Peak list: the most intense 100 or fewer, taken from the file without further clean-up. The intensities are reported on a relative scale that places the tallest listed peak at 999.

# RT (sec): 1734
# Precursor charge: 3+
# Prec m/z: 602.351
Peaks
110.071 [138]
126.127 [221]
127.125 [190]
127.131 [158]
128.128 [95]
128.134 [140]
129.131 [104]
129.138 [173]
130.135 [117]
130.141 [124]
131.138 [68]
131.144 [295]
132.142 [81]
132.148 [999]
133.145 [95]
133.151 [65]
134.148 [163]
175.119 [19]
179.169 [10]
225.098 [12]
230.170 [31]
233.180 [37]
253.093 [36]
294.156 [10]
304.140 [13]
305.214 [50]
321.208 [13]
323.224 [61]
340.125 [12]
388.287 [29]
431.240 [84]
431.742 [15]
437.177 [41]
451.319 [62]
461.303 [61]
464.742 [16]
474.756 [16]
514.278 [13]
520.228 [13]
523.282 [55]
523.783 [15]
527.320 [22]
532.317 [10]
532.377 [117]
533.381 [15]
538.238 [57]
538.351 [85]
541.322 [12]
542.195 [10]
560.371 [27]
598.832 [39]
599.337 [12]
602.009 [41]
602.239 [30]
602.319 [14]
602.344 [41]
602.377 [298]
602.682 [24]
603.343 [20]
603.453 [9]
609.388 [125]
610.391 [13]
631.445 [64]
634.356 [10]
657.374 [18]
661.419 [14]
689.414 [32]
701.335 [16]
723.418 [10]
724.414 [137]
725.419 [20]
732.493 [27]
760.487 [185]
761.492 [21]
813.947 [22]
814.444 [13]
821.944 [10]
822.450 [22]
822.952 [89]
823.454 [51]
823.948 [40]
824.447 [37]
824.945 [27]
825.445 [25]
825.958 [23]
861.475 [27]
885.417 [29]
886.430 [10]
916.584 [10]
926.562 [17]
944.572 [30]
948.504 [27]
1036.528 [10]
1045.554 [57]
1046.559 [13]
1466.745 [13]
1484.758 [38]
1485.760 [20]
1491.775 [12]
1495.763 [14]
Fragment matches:
451.32 y1
538.35 y2
609.39 y3
724.41 y4
861.48 y5
431.24 y5++
948.50 y6
474.76 y6++
1045.55 y7
523.28 y7++
532.38 b2
631.45 b3
760.49 b4
944.57 b6
541.32 b7++
598.83 b8++
634.36 b9++
514.28 y7-H2O++
926.56 b6-H2O
532.32 b7-H2O++
732.49 a4
225.10 int. SH
253.09 int. HD
340.13 int. SHD
437.18 int. PSHD
661.42 int. K(tmtpro)VE
110.07 H immonium
305.21 tag ion
126.13 reporter
127.13 reporter
127.13 reporter
128.13 reporter
128.13 reporter
129.13 reporter
129.14 reporter
130.14 reporter
130.14 reporter
131.14 reporter
131.14 reporter
132.14 reporter
132.15 reporter
133.15 reporter
133.15 reporter
134.15 reporter
431.74 y5++ isotope
523.78 y7++ isotope
533.38 b2 isotope
599.34 b8++ isotope
610.39 y3 isotope
725.42 y4 isotope
761.49 b4 isotope
1046.56 y7 isotope
Suggested sequence: VK(tmtpro)VEPSHDASK(tmtpro)
Confidence: 99%
Alternative assignments: none found
Mods: a TMTpro tag on K2 and a TMTpro tag on K11 | Molecular formula: C67[13C]14H135N17[15N]4O24 | Calculated mass: 1804.0340 Da | Intensity explained: 76% | Bond coverage: 9 of 10 | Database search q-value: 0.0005 | Protein: Filamin-A (FLNA, P21333) | Measured neutral mass: 1804.031 Da | Order not shown by the fragments: V1-K2

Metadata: Source organism: Homo sapiens. Protein digestion was performed with trypsin. Setup: Orbitrap Exploris 480, HCD.